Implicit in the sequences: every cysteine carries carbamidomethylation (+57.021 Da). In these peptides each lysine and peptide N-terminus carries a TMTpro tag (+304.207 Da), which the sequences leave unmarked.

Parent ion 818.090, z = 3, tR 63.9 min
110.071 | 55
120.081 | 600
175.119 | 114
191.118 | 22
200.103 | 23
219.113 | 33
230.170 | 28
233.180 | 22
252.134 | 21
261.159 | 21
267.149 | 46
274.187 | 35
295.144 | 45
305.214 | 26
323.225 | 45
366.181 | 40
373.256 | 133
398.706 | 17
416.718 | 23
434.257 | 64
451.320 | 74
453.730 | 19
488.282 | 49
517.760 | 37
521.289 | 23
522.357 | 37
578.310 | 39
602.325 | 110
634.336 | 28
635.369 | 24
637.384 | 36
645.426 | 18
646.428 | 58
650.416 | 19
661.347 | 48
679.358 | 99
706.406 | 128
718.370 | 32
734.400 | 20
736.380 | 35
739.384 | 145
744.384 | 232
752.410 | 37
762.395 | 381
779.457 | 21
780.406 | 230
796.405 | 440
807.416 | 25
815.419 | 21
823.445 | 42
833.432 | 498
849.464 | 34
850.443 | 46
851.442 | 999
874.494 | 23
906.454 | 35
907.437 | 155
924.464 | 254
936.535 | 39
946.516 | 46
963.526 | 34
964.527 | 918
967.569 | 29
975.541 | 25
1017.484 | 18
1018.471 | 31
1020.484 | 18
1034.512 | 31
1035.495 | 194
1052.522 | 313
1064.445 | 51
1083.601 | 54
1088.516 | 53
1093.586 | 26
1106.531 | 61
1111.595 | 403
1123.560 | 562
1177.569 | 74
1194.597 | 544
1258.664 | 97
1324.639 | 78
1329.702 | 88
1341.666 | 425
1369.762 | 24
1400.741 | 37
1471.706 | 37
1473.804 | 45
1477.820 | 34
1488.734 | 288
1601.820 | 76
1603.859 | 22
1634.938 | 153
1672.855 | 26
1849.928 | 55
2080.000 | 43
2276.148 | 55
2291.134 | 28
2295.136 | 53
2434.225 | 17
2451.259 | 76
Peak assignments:
imm. H	110.071
imm. F	120.081
y1	175.119
int. FA-CO	191.118
int. AQ	200.103
int. FA	219.113
int. LF	261.159
int. FF-CO	267.149
y2	274.187
int. FF	295.144
whole tag	305.214
int. FFA	366.181
y3	373.256
y7++	398.706
b1	434.257
y8-H2O++	453.730
y4	488.282
y9-H2O++	517.760
b2	521.289
b3	578.310
y5	602.325
b4-H2O	661.347
b4	679.358
y6	739.384
a5	752.410
b5-H2O	762.395
b5	780.406
y7	796.405
a6	823.445
b6-H2O	833.432
b6	851.442
y8-H2O	906.454
y8-NH3	907.437
y8	924.464
a7	936.535
b7-H2O	946.516
b7	964.527
y9-H2O	1034.512
y9-NH3	1035.495
y9	1052.522
a8	1083.601
b8-H2O	1093.586
y10-NH3	1106.531
b8	1111.595
y10	1123.560
y11-NH3	1177.569
y11	1194.597
b9	1258.664
y12-NH3	1324.639
b10	1329.702
y12	1341.666
b11	1400.741
y13-NH3	1471.706
y13	1488.734
y14	1601.820
y15	1672.855
b17	2080.000
Rank 1: ESGTTALFFAAQQGHNDVVR - 0.99
Calculated monoisotopic mass: 2451.2467 Da; Share of listed intensity explained: 83%; Bond coverage: 19 of 19; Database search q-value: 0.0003; Protein: Ankyrin repeat domain 29 (Ankrd29, A0A8I6A693); Organism: Rattus norvegicus; Stretches of unproven order: none

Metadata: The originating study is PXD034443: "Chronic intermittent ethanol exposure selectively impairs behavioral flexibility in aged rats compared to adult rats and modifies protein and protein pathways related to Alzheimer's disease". The sample derives from Rattus norvegicus. Recorded for this sample: material: hippocampus; time: aged (70 weeks old at start); tmt mix: ethanol gavage and water gavage rats; fraction: 2. Peptides were produced with trypsin as the protease. Spectra were acquired on Q Exactive HF.